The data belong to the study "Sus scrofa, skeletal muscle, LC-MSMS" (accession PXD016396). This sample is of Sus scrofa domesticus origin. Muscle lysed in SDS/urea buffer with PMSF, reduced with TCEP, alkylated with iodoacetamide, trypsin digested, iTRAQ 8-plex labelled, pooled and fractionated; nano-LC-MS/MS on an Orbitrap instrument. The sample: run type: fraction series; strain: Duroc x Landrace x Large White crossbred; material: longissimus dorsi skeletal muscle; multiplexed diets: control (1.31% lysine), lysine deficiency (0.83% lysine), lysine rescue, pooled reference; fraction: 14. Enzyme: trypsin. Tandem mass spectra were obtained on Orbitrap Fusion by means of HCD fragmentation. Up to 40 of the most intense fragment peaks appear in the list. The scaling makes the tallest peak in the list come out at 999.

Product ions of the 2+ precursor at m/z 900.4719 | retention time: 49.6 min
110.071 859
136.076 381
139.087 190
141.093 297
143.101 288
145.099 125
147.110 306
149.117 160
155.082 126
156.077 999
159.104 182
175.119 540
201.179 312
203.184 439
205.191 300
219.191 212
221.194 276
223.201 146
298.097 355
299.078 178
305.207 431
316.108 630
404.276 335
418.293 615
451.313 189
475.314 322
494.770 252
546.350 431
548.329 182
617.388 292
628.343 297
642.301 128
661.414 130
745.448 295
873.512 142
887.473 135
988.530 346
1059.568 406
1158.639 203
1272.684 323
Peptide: [+304.2054]-LQAQQDAVNIVC[+57.0215]H
Assignment confidence: very high, 99%
Chemical formula: C69[13C]7H126N23[15N]O24S | Mass error: -0.6 ppm | Explained intensity: 47% | Bonds covered: 11 of 12 | Protein match: 26S proteasome non-ATPase regulatory subunit 4 (PSMD4, A0A4X1VVS9) | Neutral mass: 1798.929 Da | Stretches of unproven order: I10-V11
Marked peaks:
| m/z | ion |
|---|---|
| 110.071 | H immonium |
| 156.077 | y1 |
| 298.097 | y2-H2O |
| 316.108 | y2 |
| 418.293 | b1 |
| 546.350 | b2 |
| 617.388 | b3 |
| 642.301 | y5 |
| 745.448 | b4 |
| 873.512 | b5 |
| 988.530 | b6 |
| 1059.568 | b7 |
| 1158.639 | b8 |
| 1272.684 | b9 |